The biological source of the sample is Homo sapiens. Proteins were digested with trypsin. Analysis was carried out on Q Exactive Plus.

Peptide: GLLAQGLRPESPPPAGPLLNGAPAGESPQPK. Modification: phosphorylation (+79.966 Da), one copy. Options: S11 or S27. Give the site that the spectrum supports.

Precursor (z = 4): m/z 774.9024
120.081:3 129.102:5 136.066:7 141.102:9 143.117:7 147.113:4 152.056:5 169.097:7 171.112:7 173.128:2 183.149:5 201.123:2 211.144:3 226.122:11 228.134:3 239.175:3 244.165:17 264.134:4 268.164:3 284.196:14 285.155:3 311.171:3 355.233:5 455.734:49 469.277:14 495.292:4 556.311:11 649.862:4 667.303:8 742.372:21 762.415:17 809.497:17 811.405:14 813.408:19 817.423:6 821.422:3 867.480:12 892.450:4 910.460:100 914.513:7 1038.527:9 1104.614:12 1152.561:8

Assigned site S11: GLLAQGLRPES(+79.97)PPPAGPLLNGAPAGESPQPK. Evidence: y9^2 at 455.734, y7 at 742.372 and y9 at 910.460. Fits S11. Does not fit S27.

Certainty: 99%
Peaks accounted for:
129.102	y1-18
141.102	int. PA-28
143.117	a2
147.113	y1
169.097	int. PA
171.112	b2
183.149	int. PL-28
211.144	int. PL
228.134	int. LN
244.165	y2
268.164	int. GPL
284.196	b3
285.155	int. LNG
355.233	b4
455.734	y9^2
469.277	y4
495.292	int. PLLNG
556.311	y5
649.862	b13-98^2
742.372	y7
762.415	b16-98^2
809.497	b8
811.405	b16^2
813.408	y8
867.480	b18-98^2
892.450	y9-18
910.460	y9
1038.527	y11
1104.614	b11-98
1152.561	y12